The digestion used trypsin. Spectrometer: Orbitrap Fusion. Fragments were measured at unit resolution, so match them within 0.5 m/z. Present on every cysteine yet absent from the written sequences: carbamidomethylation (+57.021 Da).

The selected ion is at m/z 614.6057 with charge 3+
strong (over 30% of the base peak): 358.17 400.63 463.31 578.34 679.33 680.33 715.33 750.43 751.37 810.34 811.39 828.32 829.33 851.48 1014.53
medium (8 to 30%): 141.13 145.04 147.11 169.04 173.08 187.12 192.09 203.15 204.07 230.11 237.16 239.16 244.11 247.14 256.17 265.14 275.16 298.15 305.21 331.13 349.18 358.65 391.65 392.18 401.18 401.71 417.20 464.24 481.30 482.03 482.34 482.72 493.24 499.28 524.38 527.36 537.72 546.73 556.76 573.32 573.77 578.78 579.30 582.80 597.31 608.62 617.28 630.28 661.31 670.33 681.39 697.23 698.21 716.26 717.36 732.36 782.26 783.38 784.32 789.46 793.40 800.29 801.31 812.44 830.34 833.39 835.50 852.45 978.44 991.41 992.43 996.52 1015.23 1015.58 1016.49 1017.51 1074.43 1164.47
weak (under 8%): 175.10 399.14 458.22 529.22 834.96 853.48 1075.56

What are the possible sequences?
CNSHDTIYTATDGTTGK
Assignment confidence: almost certain

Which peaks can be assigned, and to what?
{"y1": 147.11, "y2-NH3": 187.12, "a2": 247.14, "b2": 275.16, "y3": 305.21, "b6(2+)": 358.17, "y5": 463.31, "y5 iso1": 464.24, "b9(2+)": 546.73, "y6": 578.34, "y7": 679.33, "y7 iso1": 680.33, "b6": 715.33, "b6 iso1": 716.26, "y8": 750.43, "y8 iso1": 751.37, "b7-H2O": 810.34, "b7": 828.32, "b7 iso1": 829.33, "y9": 851.48, "y9 iso1": 852.45, "b8": 991.41, "y10": 1014.53}

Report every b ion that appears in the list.
b2, b6, b7, b8 and b9.

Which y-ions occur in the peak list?
y1, y3, y5, y6, y7, y8, y9 and y10.

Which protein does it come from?
Uncharacterized protein (Nmar_1201, A9A5U2), residues 1140 to 1156.

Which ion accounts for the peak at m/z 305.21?
The ion y3 accounts for m/z 305.21: the last 3 residues (TGK), charge 1+.